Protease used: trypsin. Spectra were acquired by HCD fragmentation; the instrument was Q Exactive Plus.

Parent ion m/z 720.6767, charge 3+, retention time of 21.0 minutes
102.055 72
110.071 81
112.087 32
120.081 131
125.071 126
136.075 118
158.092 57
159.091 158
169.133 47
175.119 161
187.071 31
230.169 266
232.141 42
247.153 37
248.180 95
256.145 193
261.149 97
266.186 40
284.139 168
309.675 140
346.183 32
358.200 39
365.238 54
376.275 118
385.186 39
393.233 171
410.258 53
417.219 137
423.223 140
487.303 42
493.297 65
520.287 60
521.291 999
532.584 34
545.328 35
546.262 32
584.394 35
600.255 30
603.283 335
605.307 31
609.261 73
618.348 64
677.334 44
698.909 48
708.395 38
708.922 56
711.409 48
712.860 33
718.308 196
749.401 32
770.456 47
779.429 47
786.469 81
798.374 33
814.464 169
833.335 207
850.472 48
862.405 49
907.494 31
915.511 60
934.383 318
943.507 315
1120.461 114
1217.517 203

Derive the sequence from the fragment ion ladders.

The uncharged mass of the precursor at m/z 720.6767 (3+) is 2159.008 Da.

y series from the C-terminal end, starting value H2O + H+ (19.018):
y1 175.119: +156.101 = R
y2 232.141: +57.022 = G
y3 346.183: +114.042 = N
y4 417.219: +71.036 = A
y5 546.262: +129.043 = E
y6 603.283: +57.021 = G
y7 718.308: +115.025 = D
y8 833.335: +115.027 = D
y9 934.383: +101.048 = T
y10 1120.461: +186.078 = W
y11 1217.517: +97.056 = P
From the last y ion to the intact peptide (MH+): 942.50 = a gap, not read here

Series: b; read from: N-terminus; start: a proton (1.007):
b1 393.233: +392.226 = Y with the terminal +229.16
b2 521.291: +128.058 = Q
b3 618.348: +97.057 = P
b5 814.464: +196.116 = a mass that would fit P + V
b6 943.507: +129.043 = E

Partial sequence: (tmt)-YQP{196.116}EPWTDDGEANGR.

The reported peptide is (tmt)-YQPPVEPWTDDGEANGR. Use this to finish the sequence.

196.116 = PV (calculated 196.121)
Its calculated mass is 2159.012 Da, and the precursor gives 2159.008.

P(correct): 99%
Explained peaks: 102.055 is imm E; 112.087 is imm R-NH3; 136.075 is imm Y; 158.092 is y1-NH3; 159.091 is imm W; 175.119 is y1; 187.071 is internal GE; 230.169 is intact tag; 232.141 is y2; 256.145 is internal PW-CO; 284.139 is internal PW; 346.183 is y3; 365.238 is a1; 385.186 is internal PWT; 393.233 is b1; 417.219 is y4; 423.223 is internal PPVE; 493.297 is a2; 521.291 is b2; 546.262 is y5; 600.255 is y11-H2O^2; 603.283 is y6; 609.261 is y11^2; 618.348 is b3; 718.308 is y7; 786.469 is a5; 814.464 is b5; 833.335 is y8; 915.511 is a6; 934.383 is y9; 943.507 is b6; 1120.461 is y10; 1217.517 is y11